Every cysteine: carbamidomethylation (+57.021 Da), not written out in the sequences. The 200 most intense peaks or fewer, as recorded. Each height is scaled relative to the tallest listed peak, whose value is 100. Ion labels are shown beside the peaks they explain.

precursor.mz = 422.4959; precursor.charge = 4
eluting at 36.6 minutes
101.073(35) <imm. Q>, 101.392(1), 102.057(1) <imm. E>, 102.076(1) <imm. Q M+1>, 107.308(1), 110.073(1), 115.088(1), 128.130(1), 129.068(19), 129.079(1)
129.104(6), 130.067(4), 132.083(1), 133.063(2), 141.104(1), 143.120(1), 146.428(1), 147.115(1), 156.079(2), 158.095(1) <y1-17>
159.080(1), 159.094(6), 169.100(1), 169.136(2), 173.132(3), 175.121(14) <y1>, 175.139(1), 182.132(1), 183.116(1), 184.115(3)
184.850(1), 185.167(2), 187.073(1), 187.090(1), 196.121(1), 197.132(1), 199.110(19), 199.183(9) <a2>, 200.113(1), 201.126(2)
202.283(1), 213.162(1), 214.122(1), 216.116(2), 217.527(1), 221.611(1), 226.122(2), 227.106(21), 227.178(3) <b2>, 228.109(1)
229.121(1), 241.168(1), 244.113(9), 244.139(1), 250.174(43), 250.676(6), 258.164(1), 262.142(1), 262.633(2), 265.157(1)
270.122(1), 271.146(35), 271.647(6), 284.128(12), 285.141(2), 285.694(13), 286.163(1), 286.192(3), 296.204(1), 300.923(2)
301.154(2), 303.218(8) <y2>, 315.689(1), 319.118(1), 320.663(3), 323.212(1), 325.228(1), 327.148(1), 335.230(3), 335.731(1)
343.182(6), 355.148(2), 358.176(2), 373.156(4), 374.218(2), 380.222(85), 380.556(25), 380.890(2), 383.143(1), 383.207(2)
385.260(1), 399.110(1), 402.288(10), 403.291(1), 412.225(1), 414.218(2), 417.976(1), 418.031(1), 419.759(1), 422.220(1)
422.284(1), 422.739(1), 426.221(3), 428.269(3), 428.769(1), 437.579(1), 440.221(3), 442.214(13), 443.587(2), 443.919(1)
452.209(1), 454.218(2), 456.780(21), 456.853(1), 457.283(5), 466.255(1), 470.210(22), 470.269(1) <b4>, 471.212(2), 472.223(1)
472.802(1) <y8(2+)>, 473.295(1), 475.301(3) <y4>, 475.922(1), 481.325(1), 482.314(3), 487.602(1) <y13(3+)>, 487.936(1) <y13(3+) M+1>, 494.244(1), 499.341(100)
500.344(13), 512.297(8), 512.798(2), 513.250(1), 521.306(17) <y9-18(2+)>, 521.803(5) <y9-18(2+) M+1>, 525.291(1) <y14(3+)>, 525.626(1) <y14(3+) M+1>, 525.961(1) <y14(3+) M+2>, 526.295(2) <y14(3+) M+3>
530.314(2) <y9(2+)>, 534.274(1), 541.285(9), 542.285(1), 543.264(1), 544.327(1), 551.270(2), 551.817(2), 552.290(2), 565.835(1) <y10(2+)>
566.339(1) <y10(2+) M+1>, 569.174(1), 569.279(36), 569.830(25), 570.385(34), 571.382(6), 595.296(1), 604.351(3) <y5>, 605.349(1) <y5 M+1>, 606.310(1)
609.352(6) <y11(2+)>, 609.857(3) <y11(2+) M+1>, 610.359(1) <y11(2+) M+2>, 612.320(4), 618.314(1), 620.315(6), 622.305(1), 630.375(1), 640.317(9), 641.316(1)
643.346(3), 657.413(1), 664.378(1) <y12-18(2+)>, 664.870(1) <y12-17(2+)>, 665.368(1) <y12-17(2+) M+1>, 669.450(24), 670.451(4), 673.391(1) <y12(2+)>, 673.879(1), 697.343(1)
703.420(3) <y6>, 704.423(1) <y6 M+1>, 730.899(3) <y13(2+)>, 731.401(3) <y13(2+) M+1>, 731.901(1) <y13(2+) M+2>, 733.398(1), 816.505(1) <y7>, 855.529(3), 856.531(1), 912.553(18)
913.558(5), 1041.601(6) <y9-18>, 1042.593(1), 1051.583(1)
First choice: ILDQSADKIVETAKR (0.90)
PTMs: none
Chemical formula: C72H127N21O25
Cleavages seen: 13 of 14
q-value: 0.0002
Neutral mass: 1685.954 Da
Apparently also in the isolation window: GAPEGWVAPVKR (3+, m/z 422.91): b2 129.068, b3 226.122, y3 402.288, y4 499.341, y6 669.450, b7 697.343, y7 855.529, y8 912.553

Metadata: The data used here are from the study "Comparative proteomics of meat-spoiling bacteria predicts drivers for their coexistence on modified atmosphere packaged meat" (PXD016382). Recorded for this sample: material: bacterial cells; medium: meat simulation medium; time: exponential growth phase. The proteins were cleaved with trypsin. How were the spectra acquired? On Q Exactive HF-X, using HCD.